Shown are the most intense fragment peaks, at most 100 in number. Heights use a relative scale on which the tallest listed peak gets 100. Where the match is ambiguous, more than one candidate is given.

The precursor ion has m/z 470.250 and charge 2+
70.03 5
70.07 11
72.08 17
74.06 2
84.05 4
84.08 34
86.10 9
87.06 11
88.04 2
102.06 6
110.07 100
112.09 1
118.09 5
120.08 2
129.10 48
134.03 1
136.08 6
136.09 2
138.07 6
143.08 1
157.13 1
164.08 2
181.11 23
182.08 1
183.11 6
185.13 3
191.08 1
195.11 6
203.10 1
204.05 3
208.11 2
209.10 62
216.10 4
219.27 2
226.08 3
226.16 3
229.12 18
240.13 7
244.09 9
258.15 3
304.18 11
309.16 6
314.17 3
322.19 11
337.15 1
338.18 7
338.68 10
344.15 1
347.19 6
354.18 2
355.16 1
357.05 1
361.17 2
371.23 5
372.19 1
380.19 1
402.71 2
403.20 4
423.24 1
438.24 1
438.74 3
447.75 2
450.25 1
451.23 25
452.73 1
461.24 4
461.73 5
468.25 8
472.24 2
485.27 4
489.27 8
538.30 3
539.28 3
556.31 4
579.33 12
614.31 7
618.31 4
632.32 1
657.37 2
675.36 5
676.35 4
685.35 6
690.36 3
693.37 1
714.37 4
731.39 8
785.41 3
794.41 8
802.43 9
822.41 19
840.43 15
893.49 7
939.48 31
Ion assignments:
118.09	y1 +V
361.17	y3 +NE
489.27	y4 +K
618.31	y5 +E
731.39	y6 +L
802.43	y7 +A
209.10	b2 +HA
322.19	b3 +L
451.23	b4 +E
579.33	b5 +K
693.37	b6 +N
347.19	b6++
822.41	b7 +E
229.12	y2-H2O
344.15	y3-NH3
472.24	y4-NH3
714.37	y6-NH3
785.41	y7-NH3
304.18	b3-H2O
675.36	b6-H2O
676.35	b6-NH3
338.18	b6-H2O++
338.68	b6-NH3++
402.71	b7-H2O++
403.20	b7-NH3++
181.11	a2
423.24	a4
794.41	a7
461.24	prec-H2O++
461.73	prec-NH3++
157.13	int AL-CO
185.13	int AL
216.10	int NE-CO
226.08	int NE-H2O
240.13	int EK-H2O
244.09	int NE
258.15	int EK
314.17	int ALE
354.18	int EKN-H2O
372.19	int EKN
485.27	int LEKN
72.08	imm V
84.05	imm E-H2O
84.08	imm K-NH3
86.10	imm L/I
87.06	imm N
102.06	imm E
110.07	imm H
Proposed sequence: HALEKNEV
Match confidence: 99%
Calculated monoisotopic mass: 938.4821 Da; Share of listed intensity explained: 69%; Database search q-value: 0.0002; Protein's organism: Homo sapiens

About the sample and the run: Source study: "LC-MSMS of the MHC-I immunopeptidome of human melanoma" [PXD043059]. The sample was obtained from Homo sapiens. Recorded for this sample: extract: MHC class I immunoprecipitated peptides. Protease digestion: not performed. The mass spectrometer used for acquisition was orbitrap.